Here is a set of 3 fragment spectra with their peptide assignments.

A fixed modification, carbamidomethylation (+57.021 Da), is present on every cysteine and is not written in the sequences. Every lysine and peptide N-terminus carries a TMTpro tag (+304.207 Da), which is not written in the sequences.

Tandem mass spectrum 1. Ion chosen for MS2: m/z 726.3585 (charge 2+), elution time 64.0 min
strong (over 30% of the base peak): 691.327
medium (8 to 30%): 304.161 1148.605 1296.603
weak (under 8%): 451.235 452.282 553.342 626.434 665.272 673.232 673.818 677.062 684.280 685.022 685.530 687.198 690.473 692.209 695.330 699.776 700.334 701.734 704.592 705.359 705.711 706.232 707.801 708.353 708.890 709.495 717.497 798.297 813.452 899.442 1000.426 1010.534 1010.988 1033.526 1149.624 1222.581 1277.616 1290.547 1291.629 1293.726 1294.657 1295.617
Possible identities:
1) FTPYGYDER (very likely)
Share of listed intensity explained: 10% | Neutral mass: 1450.702 Da | Order not fixed by the main ion series: P3-Y4, G5-Y6
Fragment ions: y2 = 304.161, b1 = 452.282, b2 = 553.342, b4 = 813.452, y8 = 1000.426, b6 = 1033.526, b8 = 1277.616

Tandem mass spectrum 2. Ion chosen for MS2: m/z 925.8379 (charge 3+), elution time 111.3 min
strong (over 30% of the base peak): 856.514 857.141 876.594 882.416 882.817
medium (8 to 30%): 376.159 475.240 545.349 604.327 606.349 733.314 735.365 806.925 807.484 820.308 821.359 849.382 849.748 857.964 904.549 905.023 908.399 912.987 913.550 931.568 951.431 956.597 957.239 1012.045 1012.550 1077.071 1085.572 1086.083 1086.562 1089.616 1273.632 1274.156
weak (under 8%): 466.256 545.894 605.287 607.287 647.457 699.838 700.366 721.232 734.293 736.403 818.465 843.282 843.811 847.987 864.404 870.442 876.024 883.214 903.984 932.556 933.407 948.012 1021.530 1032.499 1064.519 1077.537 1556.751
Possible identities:
1) TAAVGNIGTPIVDVVLSEEPYDVL (very likely)
Share of listed intensity explained: 11% | Neutral mass: 2774.492 Da | Order not fixed by the main ion series: T1-N6, G8-T9, P10-V15, E19-L24
Fragment ions: y6 = 735.365, b6 = 818.465, y7 = 864.404, b7-H2O = 913.550, b7 = 931.568, b7 M+1 = 932.556, y8-H2O = 933.407, y8 = 951.431, y9 = 1064.519, b9 = 1089.616

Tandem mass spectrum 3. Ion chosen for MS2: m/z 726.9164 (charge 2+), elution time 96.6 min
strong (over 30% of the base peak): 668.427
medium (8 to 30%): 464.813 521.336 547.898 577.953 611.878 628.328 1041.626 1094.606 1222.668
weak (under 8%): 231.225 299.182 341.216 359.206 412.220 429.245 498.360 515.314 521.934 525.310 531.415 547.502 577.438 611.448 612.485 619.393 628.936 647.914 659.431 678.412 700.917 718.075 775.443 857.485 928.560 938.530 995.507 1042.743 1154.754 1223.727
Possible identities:
1) LIDEYGVQLV (very likely)
Share of listed intensity explained: 14% | Neutral mass: 1451.818 Da | Order not fixed by the main ion series: L1-E4, L9-V10
Fragment ions: y3-H2O = 341.216, y5 = 515.314, b4 = 775.443, b5 = 938.530, b6 = 995.507, b7 = 1094.606, b8 = 1222.668

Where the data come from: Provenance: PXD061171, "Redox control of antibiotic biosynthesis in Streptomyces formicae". Species sampled: Streptomyces formicae. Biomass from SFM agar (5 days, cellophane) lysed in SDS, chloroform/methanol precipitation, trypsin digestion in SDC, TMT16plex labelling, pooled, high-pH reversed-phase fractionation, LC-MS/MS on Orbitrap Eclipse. Recorded for this sample: material: whole-cell biomass; medium: SFM agar; time: 5 days growth. The proteins underwent trypsin digestion. The measurements used Orbitrap Eclipse as the mass spectrometer and CID for fragmentation.